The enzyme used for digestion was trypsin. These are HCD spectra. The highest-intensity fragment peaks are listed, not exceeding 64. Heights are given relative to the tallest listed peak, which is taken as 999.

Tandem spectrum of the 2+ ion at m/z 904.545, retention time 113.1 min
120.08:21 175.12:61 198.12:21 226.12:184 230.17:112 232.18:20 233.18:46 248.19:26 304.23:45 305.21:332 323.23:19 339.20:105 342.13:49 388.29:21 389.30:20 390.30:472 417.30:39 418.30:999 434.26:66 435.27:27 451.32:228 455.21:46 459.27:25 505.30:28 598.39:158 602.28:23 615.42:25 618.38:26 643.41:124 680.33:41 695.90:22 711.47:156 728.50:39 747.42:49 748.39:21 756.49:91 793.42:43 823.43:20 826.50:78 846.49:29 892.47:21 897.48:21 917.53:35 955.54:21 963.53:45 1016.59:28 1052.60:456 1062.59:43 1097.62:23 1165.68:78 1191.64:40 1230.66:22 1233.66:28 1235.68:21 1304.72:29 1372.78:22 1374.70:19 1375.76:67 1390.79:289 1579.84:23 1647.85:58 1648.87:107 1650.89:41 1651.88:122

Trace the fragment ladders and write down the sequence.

The precursor at m/z 904.545 with charge 2+ has a neutral mass of 1807.075 Da.

For the y series, read from the C-terminus and start from water plus a proton (19.018):
y1 451.32: +432.30 = K(+304.21)
y2 598.39: +147.07 = F
y3 711.47: +113.08 = L/I
y4 826.50: +115.03 = D
y5 955.54: +129.04 = E
y6 1052.60: +97.06 = P
y7 1165.68: +113.08 = L/I
y9 1390.79: +225.11 = maybe P + Q; order not shown
Mass difference, last y ion to MH+: 417.29 = L/I with the terminal +304.21

b fragments, read from the N-terminus, starting with one proton (1.007):
b1 418.30: +417.29 = L/I with the terminal +304.21
b3 643.41: +225.11 = maybe P + Q; order not shown
b4 756.49: +113.08 = L/I
b? 1097.62: +341.13 = an open gap
Step from the last b ion to MH+ less water: 692.45 = an open gap

Putting the steps together: [TMTpro]-L[225.11 Da]LPEDLFK[TMTpro]. This is not a full sequence. I and L are not distinguished.

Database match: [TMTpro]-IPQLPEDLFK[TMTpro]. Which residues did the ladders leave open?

225.11 Da is PQ, whose residues add up to 225.111.
Whole peptide: calculated 1807.074 Da, measured 1807.075.

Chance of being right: 99%
Peak labels:
451.32	y1
598.39	y2
711.47	y3
826.50	y4
955.54	y5
1052.60	y6
1165.68	y7
1390.79	y9
695.90	y9(2+)
418.30	b1
643.41	b3
756.49	b4
1097.62	b7
1372.78	y9-18
390.30	a1
615.42	a3
728.50	a4
198.12	int PQ-28
226.12	int PQ
339.20	int PQL
342.13	int PED
455.21	int LPED
602.28	int PEDLF
680.33	int PQLPED
120.08	imm F
305.21	cleaved tag
Another precursor seems to contribute: [TMTpro]-EALEVAVAGTELFR (2+), giving y1 175.12, y3 435.27, b2 505.30, b3 618.38, b4 747.42, y7 793.42, b5 846.49, b6 917.53, y9 963.53, b7 1016.59, y10 1062.59, y11 1191.64, y12 1304.72, y13 1375.76